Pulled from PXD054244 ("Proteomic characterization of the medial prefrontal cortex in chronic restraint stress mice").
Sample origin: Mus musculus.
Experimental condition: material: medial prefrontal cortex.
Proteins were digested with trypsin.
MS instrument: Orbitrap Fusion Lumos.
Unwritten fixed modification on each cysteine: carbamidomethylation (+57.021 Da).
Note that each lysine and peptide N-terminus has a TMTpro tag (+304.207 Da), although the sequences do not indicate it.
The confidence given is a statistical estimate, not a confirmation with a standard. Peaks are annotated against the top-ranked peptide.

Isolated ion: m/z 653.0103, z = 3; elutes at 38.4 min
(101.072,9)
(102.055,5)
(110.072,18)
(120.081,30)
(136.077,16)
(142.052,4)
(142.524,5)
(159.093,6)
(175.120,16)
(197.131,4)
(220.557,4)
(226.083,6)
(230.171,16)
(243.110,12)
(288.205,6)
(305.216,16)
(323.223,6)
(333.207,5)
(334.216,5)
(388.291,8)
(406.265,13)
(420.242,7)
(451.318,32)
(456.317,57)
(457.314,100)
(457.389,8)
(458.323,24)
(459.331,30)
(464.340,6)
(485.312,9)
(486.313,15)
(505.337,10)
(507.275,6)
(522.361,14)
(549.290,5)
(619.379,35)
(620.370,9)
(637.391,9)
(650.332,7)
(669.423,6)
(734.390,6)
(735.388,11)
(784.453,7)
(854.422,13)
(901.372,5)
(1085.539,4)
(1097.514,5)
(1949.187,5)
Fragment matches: [(175.120, "y1+"), (288.205, "y2+"), (549.290, "y4+"), (650.332, "y5+"), (854.422, "y7+"), (1097.514, "y9+"), (406.265, "b1+"), (505.337, "b2+"), (619.379, "b3+"), (101.072, "imm. Q"), (102.055, "imm. E"), (120.081, "imm. F"), (305.216, "tag ion")]
ID: TVNLQNEGFTCTIR, 99%
Elemental formula: C77[13C]7H138N22[15N]2O27S | Calculated monoisotopic mass: 1956.0060 Da | Precursor mass error: +1.6 ppm | Bonds covered: 9 of 13 | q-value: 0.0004 | Precursor neutral mass: 1956.009 Da